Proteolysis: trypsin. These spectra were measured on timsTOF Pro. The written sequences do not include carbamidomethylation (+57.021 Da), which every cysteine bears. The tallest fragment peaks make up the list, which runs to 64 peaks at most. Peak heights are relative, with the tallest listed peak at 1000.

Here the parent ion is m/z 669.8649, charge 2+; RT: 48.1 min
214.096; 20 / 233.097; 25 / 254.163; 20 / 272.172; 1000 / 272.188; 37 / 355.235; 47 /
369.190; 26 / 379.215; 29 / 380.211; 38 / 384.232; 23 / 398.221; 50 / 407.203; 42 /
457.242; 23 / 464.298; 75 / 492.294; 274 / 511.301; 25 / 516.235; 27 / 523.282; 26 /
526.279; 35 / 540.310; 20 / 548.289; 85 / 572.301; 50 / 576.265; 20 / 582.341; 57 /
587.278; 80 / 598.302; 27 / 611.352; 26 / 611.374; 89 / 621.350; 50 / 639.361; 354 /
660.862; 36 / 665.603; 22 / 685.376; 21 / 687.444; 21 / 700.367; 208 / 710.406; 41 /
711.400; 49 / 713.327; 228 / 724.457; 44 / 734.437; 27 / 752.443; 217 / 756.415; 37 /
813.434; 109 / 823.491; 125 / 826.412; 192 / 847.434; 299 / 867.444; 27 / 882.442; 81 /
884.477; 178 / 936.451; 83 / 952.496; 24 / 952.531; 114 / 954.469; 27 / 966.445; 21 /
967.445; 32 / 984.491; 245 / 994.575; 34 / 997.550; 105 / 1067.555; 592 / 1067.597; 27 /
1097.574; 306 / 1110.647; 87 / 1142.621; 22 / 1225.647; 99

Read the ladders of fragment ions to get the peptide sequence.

Since the precursor at m/z 669.8649 has charge 2+, its neutral mass is 1337.715 Da.

y ions in order from the C-terminus, measured from water plus a proton (19.018):
y2 272.172: +253.154 = a gap that may be P + R (this step gives no order)
y4 516.235: +244.063 = a gap that may be D + E (this step gives no order)
y5 587.278: +71.043 = A
y6 700.367: +113.089 = L/I
y7 847.434: +147.067 = F
y8 984.491: +137.057 = H
y9 1097.574: +113.083 = L/I
y10 1225.647: +128.073 = Q
From the last y ion to the intact peptide (MH+): 113.08 = L/I

The b-ion series, read from the N-terminus, with a start of 1.007 (one proton):
b? 355.235: +354.228 = a gap that this step does not resolve
b? 492.294: +137.059 = H
b? 639.361: +147.067 = F
b? 752.443: +113.082 = L/I
b? 823.491: +71.048 = A
b? 952.531: +129.040 = E
b? 1067.555: +115.024 = D
The whole peptide (MH+ - H2O) lies 253.16 above the last b ion, matching a gap that may be P + R (this step gives no order)

What the steps support is LQLHFLAED[gap 253.154]; they leave the rest open. L stands for leucine or isoleucine, which have the same mass.

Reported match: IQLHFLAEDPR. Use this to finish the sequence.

Gap 253.154 -> PR (253.154)
Whole peptide: calculated 1337.709 Da, measured 1337.715.

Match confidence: firm, 99%
Assigned peaks: y2 (272.172), b9 (1067.555), b5 (639.361), y9 (1097.574), y7 (847.434), b4 (492.294), y8 (984.491), b6 (752.443), y6 (700.367), b7 (823.491), b8 (952.531), y10 (1225.647), y5 (587.278), a4 (464.298), b5-18 (621.350), int LHF (398.221), b3 (355.235), a6 (724.457), precursor-18^2+ (660.862), int QLHF (526.279), y4 (516.235), b6-18 (734.437), y3-18 (369.190), int LHFL (511.301), y2-18 (254.163)